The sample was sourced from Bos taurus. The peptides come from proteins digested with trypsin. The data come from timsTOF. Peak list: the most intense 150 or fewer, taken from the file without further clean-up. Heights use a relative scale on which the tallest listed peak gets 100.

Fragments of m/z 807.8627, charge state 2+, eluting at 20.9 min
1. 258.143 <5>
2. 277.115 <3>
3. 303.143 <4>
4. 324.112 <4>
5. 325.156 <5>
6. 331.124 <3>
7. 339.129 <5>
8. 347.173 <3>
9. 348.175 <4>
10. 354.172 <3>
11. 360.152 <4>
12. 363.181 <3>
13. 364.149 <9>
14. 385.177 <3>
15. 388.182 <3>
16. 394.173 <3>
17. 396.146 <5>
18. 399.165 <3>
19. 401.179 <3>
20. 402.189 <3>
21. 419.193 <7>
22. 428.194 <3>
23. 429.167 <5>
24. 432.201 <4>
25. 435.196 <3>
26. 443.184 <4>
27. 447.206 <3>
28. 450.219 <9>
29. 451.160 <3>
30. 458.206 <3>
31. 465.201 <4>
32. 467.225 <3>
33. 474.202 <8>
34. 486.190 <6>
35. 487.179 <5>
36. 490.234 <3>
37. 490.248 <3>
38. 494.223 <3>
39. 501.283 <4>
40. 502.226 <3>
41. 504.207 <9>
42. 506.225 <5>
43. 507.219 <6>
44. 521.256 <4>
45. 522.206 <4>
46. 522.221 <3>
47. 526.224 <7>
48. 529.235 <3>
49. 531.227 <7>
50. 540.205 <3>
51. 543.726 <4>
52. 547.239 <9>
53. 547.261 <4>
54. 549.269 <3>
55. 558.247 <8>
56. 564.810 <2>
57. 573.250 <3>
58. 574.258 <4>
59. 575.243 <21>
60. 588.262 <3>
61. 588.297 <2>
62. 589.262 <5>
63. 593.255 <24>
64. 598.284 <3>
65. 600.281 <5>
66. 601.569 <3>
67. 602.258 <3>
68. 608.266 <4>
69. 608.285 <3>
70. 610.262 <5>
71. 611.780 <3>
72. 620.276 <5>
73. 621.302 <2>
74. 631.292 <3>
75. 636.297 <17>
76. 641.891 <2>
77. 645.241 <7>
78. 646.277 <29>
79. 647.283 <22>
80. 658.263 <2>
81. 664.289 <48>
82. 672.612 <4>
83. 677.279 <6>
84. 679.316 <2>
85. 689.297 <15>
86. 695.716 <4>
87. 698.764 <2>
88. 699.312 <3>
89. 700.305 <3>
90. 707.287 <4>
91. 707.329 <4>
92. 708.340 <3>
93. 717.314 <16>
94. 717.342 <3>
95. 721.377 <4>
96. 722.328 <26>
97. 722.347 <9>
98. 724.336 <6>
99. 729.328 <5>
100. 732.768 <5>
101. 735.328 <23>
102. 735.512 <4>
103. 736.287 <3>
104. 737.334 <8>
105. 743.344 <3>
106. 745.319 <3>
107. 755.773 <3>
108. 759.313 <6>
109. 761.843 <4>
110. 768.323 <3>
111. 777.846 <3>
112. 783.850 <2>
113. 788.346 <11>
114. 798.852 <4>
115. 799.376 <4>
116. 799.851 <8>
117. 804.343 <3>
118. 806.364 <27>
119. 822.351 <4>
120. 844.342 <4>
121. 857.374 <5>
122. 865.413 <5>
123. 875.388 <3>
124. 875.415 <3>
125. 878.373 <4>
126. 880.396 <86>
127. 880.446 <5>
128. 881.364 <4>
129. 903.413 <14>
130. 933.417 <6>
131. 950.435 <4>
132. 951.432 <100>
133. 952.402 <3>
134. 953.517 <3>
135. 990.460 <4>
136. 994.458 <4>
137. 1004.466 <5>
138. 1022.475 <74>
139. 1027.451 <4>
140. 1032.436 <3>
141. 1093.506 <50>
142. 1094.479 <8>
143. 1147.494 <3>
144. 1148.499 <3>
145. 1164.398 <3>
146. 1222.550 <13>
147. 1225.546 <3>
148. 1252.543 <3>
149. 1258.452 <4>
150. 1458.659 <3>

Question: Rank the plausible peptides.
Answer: GTSFEAAAASGGSASSEK (99%)

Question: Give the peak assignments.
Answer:
- 363.181: y_3
- 450.219: y_4
- 521.256: y_5
- 608.285: y_6
- 722.328: y_8
- 880.396: y_10
- 951.432: y_11
- 1022.475: y_12
- 1093.506: y_13
- 547.261: y_13^2+
- 1222.550: y_14
- 611.780: y_14^2+
- 522.221: b_5
- 593.255: b_6
- 664.289: b_7
- 735.328: b_8
- 1094.479: b_13
- 1252.543: b_15
- 258.143: y_2-H2O
- 933.417: y_11-H2O
- 1004.466: y_12-H2O
- 504.207: b_5-H2O
- 575.243: b_6-H2O
- 646.277: b_7-H2O
- 717.314: b_8-H2O
- 788.346: b_9-H2O
- 875.388: b_10-H2O
- 1147.494: b_14-H2O
- 494.223: a_5
- 636.297: a_7
- 707.329: a_8
- 798.852: p-H2O^2+
- 277.115: internal FE
- 364.149: internal SFE
- 419.193: internal FEAA
- 647.283: b_7-H2O iso1
- 1148.499: b_14-H2O iso1

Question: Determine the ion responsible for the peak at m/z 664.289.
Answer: Assignment for m/z 664.289: b_7, i.e. the first 7 residues (GTSFEAA), charge 1+.

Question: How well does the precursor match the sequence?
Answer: The theoretical m/z is 807.8657, which gives an error of -3.8 ppm.

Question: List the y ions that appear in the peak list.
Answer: y3, y4, y5, y6, y8, y10, y11, y12, y13 and y14.

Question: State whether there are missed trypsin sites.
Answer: No missed sites.